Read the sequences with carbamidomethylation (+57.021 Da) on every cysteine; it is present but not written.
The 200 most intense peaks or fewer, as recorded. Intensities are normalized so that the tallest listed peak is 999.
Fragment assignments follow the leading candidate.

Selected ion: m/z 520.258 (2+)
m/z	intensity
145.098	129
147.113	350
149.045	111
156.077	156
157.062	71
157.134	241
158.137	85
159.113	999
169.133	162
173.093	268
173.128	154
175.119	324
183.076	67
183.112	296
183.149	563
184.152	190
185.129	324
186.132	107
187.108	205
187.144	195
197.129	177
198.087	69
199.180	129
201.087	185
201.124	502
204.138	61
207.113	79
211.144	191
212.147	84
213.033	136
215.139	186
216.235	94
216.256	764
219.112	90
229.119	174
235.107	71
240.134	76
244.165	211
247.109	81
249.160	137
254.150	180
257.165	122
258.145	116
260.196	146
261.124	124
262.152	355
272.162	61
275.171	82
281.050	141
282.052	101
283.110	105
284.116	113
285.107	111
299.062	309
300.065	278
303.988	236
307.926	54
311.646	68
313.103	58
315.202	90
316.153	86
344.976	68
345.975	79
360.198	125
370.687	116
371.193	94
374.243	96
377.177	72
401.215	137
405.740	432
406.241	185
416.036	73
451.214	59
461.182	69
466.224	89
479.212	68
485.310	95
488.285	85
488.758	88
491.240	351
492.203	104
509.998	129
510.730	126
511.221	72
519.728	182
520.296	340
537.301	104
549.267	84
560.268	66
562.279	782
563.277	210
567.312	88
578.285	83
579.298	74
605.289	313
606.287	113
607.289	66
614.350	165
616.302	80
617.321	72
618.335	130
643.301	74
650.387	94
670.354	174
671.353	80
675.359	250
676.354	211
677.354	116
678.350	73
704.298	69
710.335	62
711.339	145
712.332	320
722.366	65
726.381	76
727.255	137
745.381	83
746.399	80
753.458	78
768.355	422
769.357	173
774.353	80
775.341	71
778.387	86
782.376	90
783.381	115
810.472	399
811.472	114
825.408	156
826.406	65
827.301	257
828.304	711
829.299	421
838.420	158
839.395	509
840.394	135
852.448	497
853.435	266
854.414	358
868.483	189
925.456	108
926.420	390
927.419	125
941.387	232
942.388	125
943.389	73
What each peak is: 839.395 y7+; 201.124 b2+; 768.355 y6+; 926.420 y8+; 262.152 y2+; 175.119 y1+; 605.289 y5+; 183.112 b2-H2O+; 244.165 a3+; 254.150 b3-H2O+; 769.357 y6+ M+1; 173.128 a2+; 840.394 y7+ M+1; 927.419 y8+ M+1; 606.287 y5+ M+1; 492.203 y4+; 377.177 y3+; 607.289 y5+ M+2; 272.162 b3+
Possible sequences:
1. LSAYLDDSR 0.99
Modified residues: none
Molecular formula: C44H70N12O17
Share of listed intensity explained: 18%
Residues the ladder does not order: none
Another precursor seems to contribute: SVSDLYVQK, charge 2, m/z 519.78; its peaks: 147.113 y1+; 187.108 b2+; 275.171 y2+; 374.243 y3+; 537.301 y4+; 650.387 y5+; 852.448 y7+

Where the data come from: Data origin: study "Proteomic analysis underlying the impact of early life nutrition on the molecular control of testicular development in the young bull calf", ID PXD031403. Taxon: Bos taurus. Experimental condition: material: testes parenchyma. The protease used was trypsin. Acquired on Q Exactive with HCD.